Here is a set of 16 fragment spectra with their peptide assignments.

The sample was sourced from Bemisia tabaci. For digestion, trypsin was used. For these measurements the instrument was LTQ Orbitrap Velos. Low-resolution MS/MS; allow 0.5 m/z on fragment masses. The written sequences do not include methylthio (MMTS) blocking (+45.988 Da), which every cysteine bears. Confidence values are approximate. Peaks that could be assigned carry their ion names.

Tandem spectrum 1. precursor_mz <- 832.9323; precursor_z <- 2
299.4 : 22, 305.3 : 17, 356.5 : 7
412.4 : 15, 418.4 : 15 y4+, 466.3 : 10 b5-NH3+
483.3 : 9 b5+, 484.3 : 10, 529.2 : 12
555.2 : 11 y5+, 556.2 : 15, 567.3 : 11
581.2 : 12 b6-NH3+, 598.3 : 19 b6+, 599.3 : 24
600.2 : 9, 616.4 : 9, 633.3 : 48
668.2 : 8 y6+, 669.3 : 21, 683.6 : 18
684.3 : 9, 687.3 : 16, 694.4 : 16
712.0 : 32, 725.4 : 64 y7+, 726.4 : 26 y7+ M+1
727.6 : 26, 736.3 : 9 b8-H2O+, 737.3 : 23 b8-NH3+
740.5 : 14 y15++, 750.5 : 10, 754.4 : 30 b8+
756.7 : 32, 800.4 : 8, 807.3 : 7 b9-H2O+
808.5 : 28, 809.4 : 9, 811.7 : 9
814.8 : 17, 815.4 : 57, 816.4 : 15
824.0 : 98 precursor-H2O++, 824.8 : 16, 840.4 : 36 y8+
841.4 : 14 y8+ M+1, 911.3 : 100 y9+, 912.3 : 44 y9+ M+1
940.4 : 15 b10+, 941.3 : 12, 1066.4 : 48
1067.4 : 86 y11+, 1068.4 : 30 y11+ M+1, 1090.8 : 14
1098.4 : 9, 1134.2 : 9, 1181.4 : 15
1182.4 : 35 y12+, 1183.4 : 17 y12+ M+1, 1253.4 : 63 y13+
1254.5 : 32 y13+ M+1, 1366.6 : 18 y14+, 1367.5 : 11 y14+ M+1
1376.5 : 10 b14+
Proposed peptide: NALIADGVAN[Deamidated]GLHEAAK [0.98]
Theoretical neutral mass: 1663.8529 Da

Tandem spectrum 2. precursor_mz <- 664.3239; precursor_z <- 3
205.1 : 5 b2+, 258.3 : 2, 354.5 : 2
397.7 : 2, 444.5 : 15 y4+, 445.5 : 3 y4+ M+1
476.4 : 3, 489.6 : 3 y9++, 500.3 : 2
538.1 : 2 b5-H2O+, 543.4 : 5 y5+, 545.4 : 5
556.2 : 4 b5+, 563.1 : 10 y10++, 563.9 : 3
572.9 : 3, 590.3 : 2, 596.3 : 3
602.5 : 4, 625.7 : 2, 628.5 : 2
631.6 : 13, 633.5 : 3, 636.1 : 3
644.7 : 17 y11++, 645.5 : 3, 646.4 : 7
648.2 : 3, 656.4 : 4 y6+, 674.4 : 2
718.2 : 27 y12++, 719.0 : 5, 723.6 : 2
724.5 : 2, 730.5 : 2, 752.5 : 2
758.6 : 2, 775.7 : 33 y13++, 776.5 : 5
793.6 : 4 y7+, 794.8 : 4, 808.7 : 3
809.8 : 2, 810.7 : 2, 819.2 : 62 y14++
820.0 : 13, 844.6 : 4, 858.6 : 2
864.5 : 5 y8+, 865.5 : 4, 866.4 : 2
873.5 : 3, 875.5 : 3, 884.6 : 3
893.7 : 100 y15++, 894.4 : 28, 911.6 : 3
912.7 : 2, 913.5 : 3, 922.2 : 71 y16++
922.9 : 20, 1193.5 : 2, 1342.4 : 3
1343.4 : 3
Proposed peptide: FGCSDFYFIAHLVPLSK with an M+1 precursor [0.99]
Theoretical neutral mass: 1988.9529 Da

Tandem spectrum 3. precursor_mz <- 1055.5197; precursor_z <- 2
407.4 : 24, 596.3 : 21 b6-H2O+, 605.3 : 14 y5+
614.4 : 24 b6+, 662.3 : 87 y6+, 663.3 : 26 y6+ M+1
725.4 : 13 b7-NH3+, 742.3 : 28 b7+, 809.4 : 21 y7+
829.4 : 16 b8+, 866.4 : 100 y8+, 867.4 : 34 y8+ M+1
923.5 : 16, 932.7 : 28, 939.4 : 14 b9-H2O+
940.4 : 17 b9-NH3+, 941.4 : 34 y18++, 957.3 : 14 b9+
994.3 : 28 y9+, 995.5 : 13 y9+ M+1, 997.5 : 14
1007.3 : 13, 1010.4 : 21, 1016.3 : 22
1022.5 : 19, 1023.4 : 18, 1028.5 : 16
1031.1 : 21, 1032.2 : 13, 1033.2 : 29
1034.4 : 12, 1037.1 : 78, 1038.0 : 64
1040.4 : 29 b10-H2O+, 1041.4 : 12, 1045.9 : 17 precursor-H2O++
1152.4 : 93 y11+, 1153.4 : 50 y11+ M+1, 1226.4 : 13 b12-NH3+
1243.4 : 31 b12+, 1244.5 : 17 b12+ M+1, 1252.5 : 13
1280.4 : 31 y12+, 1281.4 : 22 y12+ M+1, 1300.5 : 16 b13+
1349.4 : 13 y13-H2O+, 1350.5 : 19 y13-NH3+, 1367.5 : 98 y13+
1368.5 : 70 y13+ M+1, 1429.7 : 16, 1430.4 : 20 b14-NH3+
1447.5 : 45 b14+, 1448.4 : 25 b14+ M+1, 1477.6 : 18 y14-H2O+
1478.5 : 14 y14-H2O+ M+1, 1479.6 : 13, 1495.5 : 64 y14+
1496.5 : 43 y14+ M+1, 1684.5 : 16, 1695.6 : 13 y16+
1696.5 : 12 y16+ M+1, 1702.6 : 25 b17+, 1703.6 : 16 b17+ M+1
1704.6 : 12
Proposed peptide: NIADSIQSQTGQGFGPTPYK with an M+1 precursor [0.99]
Theoretical neutral mass: 2108.0174 Da

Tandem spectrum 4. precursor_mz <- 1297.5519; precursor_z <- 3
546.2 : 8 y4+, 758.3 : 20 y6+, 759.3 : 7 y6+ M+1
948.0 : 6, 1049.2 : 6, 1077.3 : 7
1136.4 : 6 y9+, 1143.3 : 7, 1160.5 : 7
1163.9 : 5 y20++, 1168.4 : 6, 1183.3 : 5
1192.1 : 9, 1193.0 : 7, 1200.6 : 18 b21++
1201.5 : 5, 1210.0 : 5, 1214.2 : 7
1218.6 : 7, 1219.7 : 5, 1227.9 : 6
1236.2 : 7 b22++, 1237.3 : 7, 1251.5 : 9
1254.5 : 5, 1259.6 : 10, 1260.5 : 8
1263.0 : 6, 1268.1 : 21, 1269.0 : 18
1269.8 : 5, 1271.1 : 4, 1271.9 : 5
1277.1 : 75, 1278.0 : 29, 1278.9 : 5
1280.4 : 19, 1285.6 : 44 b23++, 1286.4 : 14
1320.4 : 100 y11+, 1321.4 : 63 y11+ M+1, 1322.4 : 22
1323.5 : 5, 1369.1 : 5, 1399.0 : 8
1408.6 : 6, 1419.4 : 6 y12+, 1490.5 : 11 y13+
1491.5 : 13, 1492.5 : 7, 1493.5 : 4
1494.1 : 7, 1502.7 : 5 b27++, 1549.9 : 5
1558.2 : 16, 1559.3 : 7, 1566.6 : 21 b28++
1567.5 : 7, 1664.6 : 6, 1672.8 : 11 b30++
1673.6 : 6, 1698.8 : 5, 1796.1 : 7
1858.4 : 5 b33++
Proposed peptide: YANKENNNEGNSNNHNNNQNDAVPSSYQPDNEQR with an M+1 precursor [0.90]
Theoretical neutral mass: 3888.6305 Da

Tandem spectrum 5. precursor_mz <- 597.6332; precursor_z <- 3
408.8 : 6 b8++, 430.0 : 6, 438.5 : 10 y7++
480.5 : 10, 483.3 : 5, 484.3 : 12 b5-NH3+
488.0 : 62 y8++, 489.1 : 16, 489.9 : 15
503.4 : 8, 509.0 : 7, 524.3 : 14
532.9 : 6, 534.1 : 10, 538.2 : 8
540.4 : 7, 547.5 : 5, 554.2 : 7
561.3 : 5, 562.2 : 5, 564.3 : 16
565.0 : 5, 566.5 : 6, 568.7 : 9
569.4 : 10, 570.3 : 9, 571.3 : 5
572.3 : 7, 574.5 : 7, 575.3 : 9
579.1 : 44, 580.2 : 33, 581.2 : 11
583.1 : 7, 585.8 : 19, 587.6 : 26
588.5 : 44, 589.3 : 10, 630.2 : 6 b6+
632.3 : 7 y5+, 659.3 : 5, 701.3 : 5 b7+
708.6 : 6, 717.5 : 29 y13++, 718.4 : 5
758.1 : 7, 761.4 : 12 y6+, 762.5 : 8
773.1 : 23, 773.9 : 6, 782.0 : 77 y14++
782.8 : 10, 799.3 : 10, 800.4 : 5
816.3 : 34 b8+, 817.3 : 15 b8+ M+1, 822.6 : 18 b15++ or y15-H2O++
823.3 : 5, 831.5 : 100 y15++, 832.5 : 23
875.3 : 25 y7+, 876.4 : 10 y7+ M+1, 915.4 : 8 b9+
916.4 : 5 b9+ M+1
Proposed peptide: KVEGSEADVNEEKVEK with an M+1 precursor [0.99]
Theoretical neutral mass: 1788.8741 Da

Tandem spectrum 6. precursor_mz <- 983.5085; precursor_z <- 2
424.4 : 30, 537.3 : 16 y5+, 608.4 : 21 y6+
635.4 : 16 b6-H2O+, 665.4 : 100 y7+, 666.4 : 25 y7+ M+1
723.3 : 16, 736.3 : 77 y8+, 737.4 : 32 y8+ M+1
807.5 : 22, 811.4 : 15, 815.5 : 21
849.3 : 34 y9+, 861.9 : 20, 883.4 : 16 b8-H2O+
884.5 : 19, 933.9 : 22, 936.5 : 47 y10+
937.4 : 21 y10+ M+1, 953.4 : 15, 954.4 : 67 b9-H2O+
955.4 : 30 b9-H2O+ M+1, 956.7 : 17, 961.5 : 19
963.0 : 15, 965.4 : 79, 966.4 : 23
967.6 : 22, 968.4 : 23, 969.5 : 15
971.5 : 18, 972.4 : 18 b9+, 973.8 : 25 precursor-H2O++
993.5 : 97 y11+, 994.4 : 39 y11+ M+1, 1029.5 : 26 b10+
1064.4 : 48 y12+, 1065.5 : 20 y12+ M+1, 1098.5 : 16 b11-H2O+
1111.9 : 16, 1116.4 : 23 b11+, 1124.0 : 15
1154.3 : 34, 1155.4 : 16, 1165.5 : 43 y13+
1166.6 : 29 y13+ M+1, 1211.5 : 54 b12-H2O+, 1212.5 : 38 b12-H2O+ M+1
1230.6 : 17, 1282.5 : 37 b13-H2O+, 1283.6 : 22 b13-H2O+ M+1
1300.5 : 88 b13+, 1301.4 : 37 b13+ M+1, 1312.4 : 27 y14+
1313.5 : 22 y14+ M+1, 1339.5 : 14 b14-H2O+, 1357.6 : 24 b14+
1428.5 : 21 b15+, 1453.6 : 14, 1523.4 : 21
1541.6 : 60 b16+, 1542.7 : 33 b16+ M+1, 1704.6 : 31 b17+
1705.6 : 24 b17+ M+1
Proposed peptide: AAFSYLFTAGSLAGAIYGGK with an M+1 precursor [0.99]
Theoretical neutral mass: 1964.0044 Da

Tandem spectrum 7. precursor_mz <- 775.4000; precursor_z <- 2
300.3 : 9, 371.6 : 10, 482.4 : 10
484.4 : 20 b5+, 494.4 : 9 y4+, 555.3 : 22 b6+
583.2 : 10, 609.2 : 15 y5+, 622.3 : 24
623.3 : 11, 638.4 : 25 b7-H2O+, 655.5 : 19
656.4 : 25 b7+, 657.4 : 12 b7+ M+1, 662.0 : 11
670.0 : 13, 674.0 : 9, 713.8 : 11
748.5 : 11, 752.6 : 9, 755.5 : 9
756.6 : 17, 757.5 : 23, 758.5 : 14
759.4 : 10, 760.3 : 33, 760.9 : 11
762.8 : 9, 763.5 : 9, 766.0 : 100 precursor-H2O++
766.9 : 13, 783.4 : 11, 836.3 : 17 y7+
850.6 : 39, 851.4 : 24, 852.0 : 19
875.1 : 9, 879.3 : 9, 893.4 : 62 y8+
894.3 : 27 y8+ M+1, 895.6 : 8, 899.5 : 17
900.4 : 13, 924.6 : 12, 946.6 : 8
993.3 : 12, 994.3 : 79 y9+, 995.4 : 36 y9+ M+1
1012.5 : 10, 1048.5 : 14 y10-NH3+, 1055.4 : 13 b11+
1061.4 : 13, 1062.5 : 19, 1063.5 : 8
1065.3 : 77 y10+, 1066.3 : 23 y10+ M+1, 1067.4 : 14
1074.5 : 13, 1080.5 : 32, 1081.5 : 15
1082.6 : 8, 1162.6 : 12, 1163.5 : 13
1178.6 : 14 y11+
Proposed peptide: LADALATGNLDEFAK with an M+1 precursor [0.99]
Theoretical neutral mass: 1547.7831 Da

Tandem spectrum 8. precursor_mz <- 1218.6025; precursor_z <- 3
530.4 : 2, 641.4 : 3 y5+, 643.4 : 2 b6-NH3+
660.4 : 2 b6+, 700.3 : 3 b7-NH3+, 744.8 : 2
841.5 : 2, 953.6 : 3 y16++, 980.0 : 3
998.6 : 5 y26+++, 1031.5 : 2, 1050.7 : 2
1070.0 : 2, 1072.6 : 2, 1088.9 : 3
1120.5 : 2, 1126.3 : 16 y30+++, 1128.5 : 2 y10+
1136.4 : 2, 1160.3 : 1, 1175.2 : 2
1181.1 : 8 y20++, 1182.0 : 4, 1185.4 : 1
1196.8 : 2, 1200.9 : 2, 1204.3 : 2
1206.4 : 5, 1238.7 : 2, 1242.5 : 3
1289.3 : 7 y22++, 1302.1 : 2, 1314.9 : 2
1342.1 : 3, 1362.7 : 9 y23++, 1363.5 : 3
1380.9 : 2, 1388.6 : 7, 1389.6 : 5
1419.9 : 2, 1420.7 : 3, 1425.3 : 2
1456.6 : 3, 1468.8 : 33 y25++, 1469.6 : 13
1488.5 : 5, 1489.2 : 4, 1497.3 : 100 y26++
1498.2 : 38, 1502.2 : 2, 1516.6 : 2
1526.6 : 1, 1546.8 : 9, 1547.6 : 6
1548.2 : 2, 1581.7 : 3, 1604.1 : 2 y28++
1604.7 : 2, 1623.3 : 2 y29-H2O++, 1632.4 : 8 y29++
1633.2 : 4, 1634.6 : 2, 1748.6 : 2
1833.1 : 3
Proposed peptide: LYIGNVGPDFTDNDLIELFKPYGETAEPFYSK with an M+1 precursor [0.98]
Theoretical neutral mass: 3651.7661 Da

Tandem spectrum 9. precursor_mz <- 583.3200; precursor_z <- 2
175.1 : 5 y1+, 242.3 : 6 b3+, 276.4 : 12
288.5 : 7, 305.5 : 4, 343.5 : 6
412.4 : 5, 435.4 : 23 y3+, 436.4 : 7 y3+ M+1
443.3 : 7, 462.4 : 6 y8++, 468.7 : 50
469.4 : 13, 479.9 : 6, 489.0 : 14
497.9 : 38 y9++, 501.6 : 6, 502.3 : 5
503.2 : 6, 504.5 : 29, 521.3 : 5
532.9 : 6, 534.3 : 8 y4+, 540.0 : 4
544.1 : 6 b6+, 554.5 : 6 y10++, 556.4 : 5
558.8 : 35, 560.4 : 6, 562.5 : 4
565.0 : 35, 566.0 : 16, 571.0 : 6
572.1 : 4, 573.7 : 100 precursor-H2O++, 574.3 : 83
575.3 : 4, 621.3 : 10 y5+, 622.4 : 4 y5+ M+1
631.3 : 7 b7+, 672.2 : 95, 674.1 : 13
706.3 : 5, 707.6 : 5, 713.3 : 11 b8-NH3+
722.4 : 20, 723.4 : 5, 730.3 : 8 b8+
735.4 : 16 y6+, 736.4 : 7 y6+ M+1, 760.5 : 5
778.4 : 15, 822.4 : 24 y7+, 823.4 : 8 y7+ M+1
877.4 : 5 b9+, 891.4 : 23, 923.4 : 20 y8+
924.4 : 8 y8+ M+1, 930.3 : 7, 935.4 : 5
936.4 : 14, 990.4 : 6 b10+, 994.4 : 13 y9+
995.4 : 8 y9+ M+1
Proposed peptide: GIATSNSVFLR with an M+1 precursor [0.99]
Theoretical neutral mass: 1163.6299 Da

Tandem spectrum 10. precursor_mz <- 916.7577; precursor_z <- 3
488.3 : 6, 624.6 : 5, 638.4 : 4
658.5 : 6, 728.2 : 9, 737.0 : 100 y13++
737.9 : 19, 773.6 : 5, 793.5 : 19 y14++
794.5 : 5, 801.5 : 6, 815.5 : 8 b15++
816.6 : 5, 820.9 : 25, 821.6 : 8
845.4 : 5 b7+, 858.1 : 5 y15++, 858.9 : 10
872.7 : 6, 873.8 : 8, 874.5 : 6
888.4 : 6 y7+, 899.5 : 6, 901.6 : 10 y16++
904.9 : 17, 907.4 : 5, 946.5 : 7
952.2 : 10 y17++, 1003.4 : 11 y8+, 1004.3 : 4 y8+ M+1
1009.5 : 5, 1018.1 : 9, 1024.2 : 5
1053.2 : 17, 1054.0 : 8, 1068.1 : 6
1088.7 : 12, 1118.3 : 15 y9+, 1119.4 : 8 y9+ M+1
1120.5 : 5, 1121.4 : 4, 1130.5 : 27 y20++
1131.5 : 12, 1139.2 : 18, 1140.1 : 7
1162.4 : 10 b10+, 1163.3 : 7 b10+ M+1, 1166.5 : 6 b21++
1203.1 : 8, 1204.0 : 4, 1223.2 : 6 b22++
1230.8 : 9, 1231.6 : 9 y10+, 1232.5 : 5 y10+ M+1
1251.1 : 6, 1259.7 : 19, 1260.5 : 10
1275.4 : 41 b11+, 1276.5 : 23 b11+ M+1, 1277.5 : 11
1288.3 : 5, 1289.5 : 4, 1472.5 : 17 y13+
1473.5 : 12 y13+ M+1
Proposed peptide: MKDLPMETSELPSGLDDDDELIQR with an M+1 precursor [0.99]
Theoretical neutral mass: 2746.2677 Da

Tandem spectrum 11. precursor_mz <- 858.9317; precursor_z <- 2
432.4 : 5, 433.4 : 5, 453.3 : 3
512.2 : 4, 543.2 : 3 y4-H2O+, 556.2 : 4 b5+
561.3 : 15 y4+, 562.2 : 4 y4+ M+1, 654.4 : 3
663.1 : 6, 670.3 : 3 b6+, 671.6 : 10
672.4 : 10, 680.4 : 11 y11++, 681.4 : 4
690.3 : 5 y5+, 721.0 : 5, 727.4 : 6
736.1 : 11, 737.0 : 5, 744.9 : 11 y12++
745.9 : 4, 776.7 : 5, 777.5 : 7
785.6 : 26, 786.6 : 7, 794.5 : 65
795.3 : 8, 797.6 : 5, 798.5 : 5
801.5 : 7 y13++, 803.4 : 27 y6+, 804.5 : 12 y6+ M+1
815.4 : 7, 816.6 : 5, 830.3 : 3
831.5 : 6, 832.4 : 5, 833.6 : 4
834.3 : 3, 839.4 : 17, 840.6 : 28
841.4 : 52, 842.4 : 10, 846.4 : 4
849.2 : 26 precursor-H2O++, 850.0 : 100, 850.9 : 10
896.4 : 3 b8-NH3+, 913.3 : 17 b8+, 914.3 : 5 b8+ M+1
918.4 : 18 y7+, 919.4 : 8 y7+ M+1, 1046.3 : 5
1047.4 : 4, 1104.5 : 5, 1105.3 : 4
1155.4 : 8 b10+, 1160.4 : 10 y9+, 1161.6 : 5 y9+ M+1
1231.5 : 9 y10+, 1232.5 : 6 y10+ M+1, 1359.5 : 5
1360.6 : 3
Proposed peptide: NLEQANKDLEEREK with an M+1 precursor [0.99]
Theoretical neutral mass: 1714.8486 Da

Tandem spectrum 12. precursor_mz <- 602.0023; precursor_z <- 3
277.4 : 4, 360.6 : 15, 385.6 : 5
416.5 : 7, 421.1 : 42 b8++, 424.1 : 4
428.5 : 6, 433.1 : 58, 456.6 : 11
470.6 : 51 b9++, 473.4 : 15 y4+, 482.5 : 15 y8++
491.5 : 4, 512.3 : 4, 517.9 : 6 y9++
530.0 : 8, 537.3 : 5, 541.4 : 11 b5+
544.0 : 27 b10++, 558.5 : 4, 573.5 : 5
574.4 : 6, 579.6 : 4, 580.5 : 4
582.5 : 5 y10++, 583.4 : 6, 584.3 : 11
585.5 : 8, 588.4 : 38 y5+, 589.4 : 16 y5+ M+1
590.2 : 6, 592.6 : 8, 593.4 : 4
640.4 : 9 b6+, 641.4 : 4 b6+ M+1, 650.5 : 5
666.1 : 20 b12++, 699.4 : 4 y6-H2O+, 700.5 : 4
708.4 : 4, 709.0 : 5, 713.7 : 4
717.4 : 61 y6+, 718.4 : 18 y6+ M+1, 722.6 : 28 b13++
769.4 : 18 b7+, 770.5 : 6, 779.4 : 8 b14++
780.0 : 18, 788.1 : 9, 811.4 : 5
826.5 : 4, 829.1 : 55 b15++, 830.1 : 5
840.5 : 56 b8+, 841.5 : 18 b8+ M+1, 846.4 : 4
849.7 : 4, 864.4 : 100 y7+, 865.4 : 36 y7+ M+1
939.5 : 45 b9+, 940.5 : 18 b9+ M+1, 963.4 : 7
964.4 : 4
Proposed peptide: KADLIVEAVFEDINVK with an M+1 precursor [0.99]
Theoretical neutral mass: 1801.9826 Da

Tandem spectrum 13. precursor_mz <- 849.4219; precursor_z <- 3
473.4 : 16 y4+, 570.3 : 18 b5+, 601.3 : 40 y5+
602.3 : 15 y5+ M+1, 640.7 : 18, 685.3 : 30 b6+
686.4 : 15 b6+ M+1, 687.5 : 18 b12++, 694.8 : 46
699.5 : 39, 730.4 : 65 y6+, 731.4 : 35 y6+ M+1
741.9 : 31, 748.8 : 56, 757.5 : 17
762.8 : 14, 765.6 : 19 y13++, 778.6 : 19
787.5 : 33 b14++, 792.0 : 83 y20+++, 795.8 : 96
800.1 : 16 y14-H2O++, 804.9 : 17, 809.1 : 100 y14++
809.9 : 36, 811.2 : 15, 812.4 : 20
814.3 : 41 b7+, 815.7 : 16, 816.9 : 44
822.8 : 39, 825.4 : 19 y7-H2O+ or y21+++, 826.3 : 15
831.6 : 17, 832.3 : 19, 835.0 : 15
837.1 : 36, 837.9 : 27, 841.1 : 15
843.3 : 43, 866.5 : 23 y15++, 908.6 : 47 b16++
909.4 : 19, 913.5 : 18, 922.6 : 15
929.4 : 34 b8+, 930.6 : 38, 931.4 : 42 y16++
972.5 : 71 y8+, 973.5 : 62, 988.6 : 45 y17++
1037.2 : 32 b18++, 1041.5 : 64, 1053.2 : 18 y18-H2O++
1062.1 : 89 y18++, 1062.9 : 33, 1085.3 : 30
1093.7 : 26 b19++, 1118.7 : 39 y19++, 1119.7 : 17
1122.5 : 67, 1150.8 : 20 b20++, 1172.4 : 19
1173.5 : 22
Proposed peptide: ATHLFDEN[Deamidated]SKQTSIEIEQLNAR with an M+1 precursor [0.85]; else anything else [0.15]
Theoretical neutral mass: 2544.2456 Da

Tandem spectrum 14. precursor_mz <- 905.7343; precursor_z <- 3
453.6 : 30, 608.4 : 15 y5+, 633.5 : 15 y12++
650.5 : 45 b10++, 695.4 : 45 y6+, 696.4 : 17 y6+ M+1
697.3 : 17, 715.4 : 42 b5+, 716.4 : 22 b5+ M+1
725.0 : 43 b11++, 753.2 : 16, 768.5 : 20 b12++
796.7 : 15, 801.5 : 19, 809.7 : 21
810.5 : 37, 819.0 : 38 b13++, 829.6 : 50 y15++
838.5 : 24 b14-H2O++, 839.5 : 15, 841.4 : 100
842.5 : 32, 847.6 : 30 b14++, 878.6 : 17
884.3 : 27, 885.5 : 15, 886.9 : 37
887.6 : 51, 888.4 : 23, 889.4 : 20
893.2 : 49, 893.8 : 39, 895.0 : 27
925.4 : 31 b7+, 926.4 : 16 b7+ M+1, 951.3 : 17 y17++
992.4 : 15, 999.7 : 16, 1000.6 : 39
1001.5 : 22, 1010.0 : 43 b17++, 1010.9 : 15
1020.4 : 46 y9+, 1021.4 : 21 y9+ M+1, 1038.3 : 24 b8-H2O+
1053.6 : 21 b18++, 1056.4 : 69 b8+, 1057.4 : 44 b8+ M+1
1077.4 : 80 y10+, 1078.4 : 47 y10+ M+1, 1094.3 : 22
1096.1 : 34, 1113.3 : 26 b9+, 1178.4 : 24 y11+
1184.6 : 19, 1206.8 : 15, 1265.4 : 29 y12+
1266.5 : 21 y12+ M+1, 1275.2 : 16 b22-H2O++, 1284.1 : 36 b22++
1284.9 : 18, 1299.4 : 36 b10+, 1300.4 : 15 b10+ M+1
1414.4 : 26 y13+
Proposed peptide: ERWENPLMGWCSTGDPLSNM[Oxidation]SLK with an M+2 precursor [0.90]; else ERWENPLMGWCSTGDPLSN[Deamidated]M[Oxidation]SLK with an M+1 precursor [0.05]
Theoretical neutral mass: 2712.1805 Da

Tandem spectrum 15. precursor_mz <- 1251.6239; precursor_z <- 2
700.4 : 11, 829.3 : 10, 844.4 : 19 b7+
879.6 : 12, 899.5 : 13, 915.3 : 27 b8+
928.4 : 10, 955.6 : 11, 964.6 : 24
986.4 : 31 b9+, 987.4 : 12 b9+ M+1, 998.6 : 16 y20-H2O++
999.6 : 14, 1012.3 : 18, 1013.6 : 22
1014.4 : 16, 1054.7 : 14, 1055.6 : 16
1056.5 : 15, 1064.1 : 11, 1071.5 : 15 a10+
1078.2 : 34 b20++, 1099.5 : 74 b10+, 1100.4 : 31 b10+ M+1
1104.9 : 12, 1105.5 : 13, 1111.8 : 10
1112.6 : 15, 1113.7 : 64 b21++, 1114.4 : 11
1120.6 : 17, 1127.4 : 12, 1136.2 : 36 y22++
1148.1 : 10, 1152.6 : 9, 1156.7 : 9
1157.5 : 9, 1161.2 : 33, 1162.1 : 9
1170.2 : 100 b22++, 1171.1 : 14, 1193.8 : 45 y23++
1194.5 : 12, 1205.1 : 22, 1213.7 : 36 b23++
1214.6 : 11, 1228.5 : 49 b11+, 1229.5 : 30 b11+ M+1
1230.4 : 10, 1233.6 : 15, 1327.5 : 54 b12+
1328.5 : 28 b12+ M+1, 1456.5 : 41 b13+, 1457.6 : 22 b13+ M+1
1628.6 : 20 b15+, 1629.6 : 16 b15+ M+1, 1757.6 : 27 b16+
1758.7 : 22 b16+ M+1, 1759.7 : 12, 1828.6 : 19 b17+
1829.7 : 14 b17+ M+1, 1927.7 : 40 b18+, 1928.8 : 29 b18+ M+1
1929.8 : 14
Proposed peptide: DDKERAEAAIEVETAEAVVQAISG with an M+1 precursor [0.99]
Theoretical neutral mass: 2500.2293 Da

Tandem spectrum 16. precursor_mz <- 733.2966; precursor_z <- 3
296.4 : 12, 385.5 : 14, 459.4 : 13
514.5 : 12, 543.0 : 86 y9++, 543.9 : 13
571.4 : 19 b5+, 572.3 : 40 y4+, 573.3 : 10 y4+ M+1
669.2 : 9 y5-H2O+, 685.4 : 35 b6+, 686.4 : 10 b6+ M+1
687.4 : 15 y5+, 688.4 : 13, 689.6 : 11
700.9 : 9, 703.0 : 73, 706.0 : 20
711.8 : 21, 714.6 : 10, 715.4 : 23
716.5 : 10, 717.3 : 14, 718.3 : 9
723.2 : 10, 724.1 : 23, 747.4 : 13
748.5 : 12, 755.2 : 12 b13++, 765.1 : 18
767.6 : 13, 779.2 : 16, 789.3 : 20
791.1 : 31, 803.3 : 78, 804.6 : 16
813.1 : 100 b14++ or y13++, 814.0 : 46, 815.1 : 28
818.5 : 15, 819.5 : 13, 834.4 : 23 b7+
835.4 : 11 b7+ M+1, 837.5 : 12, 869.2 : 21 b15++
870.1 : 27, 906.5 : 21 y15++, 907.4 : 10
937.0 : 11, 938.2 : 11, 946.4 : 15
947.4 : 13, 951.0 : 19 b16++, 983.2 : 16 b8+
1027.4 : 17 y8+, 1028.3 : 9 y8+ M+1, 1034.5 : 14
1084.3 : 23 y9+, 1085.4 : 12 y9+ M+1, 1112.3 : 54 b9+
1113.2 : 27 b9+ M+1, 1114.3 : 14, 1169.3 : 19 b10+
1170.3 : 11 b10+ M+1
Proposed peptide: RLDSVNCCEGPDKDIYCK with an M+2 precursor [0.98]
Theoretical neutral mass: 2194.8648 Da